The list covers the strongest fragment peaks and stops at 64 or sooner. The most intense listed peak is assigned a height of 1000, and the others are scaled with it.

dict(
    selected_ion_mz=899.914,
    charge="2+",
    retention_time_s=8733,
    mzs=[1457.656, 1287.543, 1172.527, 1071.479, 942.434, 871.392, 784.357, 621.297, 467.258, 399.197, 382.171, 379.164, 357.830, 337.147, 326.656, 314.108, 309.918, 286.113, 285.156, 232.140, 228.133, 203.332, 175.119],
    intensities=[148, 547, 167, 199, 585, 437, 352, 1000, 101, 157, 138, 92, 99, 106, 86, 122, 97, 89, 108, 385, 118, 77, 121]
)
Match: LNNGIDTEASYPYEGR
Probability: 0.99
Chemical formula: C77H115N21O29
Calculated monoisotopic mass: 1797.8170 Da
Share of listed intensity explained: 85%
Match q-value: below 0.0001
Precursor neutral mass: 1797.813 Da
Order not shown by the fragments: L1-N2, P12-E14
Peak assignments: y1 at 175.119; b2 at 228.133; y2 at 232.140; int NGI at 285.156; int NNG at 286.113; b4-17 at 382.171; b4 at 399.197; y5 at 621.297; y6 at 784.357; y7 at 871.392; y8 at 942.434; y9 at 1071.479; y10 at 1172.527; y11 at 1287.543; y13 at 1457.656

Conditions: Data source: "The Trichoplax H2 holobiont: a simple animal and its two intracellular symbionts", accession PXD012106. The sample originates from Trichoplax sp. H2. The peptides come from proteins digested with trypsin. Measured on Q Exactive (HCD).